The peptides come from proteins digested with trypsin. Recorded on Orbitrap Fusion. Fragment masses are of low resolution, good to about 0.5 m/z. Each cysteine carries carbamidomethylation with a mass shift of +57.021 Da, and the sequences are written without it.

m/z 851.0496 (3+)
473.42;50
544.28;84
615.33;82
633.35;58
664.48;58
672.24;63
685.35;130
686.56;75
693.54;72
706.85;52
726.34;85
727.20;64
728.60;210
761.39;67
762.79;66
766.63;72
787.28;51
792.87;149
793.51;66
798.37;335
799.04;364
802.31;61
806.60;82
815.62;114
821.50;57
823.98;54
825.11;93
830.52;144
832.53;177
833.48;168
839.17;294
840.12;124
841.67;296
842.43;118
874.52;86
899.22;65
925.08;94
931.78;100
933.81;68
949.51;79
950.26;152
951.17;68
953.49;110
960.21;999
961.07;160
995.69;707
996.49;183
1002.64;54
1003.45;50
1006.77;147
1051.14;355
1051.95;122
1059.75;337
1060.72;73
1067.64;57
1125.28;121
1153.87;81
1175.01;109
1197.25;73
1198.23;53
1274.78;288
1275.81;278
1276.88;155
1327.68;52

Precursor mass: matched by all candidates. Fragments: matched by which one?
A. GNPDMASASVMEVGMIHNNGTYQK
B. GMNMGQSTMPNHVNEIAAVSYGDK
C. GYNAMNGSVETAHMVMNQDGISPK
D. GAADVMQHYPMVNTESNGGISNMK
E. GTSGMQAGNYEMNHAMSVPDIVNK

E

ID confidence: 0.99
Matched peaks:
m/z 473.42: y4
m/z 544.28: b6-H2O
m/z 633.35: b7
m/z 672.24: b8-H2O
m/z 685.35: y6
m/z 706.85: y19³⁺
m/z 728.60: y13²⁺
m/z 787.28: b9-NH3
m/z 792.87: y14²⁺
m/z 798.37: y22³⁺
m/z 874.52: y15²⁺
m/z 925.08: b18-H2O²⁺
m/z 931.78: y16²⁺
m/z 933.81: b18²⁺
m/z 949.51: b10-H2O
m/z 960.21: y17²⁺
m/z 995.69: y18²⁺
m/z 1002.64: y9
m/z 1059.75: y19²⁺
m/z 1125.28: y20²⁺
m/z 1153.87: y21²⁺
m/z 1197.25: y22²⁺